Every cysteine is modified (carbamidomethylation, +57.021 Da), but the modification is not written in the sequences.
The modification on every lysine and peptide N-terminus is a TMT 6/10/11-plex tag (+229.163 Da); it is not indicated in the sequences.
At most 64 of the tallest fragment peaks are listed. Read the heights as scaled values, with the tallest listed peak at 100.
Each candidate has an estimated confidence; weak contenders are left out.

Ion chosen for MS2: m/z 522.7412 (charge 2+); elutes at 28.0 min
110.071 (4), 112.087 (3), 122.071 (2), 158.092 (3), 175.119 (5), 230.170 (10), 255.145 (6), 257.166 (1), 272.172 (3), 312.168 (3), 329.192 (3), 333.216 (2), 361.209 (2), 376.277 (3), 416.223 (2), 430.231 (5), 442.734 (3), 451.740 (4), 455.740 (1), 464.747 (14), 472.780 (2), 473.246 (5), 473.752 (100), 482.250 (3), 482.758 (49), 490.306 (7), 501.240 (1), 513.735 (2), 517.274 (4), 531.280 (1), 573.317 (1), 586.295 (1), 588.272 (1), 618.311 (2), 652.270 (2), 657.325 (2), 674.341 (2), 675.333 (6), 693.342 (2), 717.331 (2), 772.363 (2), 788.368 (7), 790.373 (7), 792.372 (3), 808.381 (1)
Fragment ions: 112.09 (R-17 immonium); 158.09 (y1-17); 175.12 (y1); 230.17 (whole tag); 255.15 (y2-17); 272.17 (y2); 312.17 (y3-17); 329.19 (y3); 333.22 (a1); 361.21 (b1); 416.22 (y4); 430.23 (b2-98); 473.75 (p-98(2+)); 513.74 (p-18(2+)); 517.27 (y5); 531.28 (b3-98); 586.30 (y6-98); 618.31 (b4-98); 675.33 (b5-98)
Match: MS(+79.97)TSGPR
Estimated confidence: very strong, 99%
Mods: phosphorylation on S2; Formula: C36[13C]4H71N11[15N]O16PS; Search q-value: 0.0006; Organism: Mus musculus; Residues whose order the peaks leave open: none

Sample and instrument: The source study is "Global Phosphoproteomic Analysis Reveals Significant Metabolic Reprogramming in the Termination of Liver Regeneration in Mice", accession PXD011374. Source organism: Mus musculus. Conditions of this sample: material: liver; extract: phosphopeptides (IMAC enrichment). Digested with trypsin. Acquisition: HCD on Q Exactive Plus.